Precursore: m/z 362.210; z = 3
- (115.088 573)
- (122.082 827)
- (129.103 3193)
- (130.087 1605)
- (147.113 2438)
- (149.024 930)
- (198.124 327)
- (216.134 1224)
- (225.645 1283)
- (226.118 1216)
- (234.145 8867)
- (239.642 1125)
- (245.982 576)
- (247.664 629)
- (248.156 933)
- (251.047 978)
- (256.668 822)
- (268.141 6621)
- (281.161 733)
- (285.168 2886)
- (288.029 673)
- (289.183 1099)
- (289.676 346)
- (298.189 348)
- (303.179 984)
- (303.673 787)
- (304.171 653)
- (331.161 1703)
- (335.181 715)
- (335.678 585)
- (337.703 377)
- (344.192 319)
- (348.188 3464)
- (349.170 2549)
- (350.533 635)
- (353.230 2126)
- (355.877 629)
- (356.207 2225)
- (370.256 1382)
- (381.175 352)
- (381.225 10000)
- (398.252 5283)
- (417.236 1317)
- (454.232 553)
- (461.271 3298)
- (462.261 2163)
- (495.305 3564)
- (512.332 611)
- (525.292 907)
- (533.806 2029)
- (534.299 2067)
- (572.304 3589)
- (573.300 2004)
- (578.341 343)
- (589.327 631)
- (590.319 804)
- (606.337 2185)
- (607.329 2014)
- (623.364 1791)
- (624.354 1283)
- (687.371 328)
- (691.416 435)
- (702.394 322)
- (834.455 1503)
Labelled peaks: 147.113 [y1 +K]; 234.145 [y2 +S]; 348.188 [y3 +N]; 461.271 [y4 +L]; 590.319 [y5 +Q[+0.9840]]; 687.371 [y6 +P]; 344.192 [y6++]; 285.168 [b2 +QR]; 398.252 [b3 +L]; 495.305 [b4 +P]; 248.156 [b4++]; 624.354 [b5 +Q[+0.9840]]; 129.103 [y1-H2O]; 130.087 [y1-NH3]; 216.134 [y2-H2O]; 331.161 [y3-NH3]; 572.304 [y5-H2O]; 335.181 [y6-H2O++]; 335.678 [y6-NH3++]; 268.141 [b2-NH3]; 381.225 [b3-NH3]; 239.642 [b4-NH3++]; 606.337 [b5-H2O]; 607.329 [b5-NH3]; 303.673 [b5-H2O++]; 834.455 [b7-NH3]; 417.236 [b7-H2O++]; 370.256 [a3]; 356.207 [precursor-H2O+++]; 454.232 [int PQ[+0.9840]LN]
Proposed peptide: QRLPQ[+0.9840]LNSK, probability 50%; else QRLPQLN[+0.9840]SK, probability 45%
Source protein: Phytanoyl-CoA hydroxylase-interacting protein-like (PHYHIPL, Q96FC7)
Position in protein: 298-306
Protein's organism: Homo sapiens

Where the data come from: Sample organism: Homo sapiens. enzyme=trypsin. Fragmentation type: HCD.